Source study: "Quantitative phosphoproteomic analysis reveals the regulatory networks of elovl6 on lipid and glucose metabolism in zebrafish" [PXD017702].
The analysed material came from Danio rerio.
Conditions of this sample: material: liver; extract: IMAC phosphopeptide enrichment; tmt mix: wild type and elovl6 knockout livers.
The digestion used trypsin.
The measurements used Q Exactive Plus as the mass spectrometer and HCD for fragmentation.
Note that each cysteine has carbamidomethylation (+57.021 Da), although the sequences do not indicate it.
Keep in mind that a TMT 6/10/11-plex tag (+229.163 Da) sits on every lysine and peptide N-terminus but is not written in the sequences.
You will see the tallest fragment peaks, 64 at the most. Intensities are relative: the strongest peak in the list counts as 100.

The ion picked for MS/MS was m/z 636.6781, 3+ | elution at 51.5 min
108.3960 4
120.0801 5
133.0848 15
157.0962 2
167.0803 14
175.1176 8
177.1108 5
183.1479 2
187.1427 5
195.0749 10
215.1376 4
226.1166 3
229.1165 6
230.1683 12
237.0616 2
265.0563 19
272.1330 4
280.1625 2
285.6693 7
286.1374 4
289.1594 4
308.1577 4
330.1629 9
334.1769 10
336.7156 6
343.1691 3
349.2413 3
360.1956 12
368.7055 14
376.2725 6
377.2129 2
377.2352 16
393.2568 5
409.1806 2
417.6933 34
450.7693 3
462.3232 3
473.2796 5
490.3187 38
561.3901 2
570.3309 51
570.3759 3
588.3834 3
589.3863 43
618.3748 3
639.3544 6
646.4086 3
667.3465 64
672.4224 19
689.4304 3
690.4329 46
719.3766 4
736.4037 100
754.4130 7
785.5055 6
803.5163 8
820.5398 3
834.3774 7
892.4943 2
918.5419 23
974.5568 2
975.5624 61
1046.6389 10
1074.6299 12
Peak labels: y(1)+ (175.1176), y(2)+ (289.1594), y(3)+ (360.1956), y(4)+ (473.2796), y(5)+ (570.3309), y(5)++ (285.6693), y(7)+ (834.3774), y(7)++ (417.6933), b(1)+ (377.2352), b(2)+ (490.3187), b(3)+ (589.3863), b(4)+ (690.4329), b(5)+ (803.5163), b(6)+ (918.5419), b(7)+ (975.5624), b(8)+ (1074.6299), y(2)-NH3+ (272.1330), y(3)-NH3+ (343.1691), y(6)-H3PO4+ (639.3544), y(7)-H3PO4+ (736.4037), y(7)-H3PO4++ (368.7055), y(7)-NH3++ (409.1806), y(9)-H3PO4+ (892.4943), b(4)-H2O+ (672.4224), b(5)-H2O+ (785.5055), a(1)+ (349.2413), a(2)+ (462.3232), a(3)+ (561.3901), a(8)+ (1046.6389), int(GV) (157.0962), int(TL-CO) (187.1427), int(TL) (215.1376), int(LD) (229.1165), int(PS[+79.9663]-CO) (237.0616), int(PS[+79.9663]) (265.0563), int(LDG) (286.1374), int(TLD) (330.1629), imm. F (120.0801), intact tag (230.1683)
Putative peptide: FIVTLDGVPS[+79.9663]PLANR [0.99]
Mods: phosphorylation on S10; Calculated monoisotopic mass: 1907.0121 Da; Precursor error: +0.2 ppm; Protein: Zinc finger CCCH domain-containing protein 14 (zc3h14, Q5TYQ8); Protein positions: 456-470; Species: Danio rerio; Precursor neutral mass: 1907.012 Da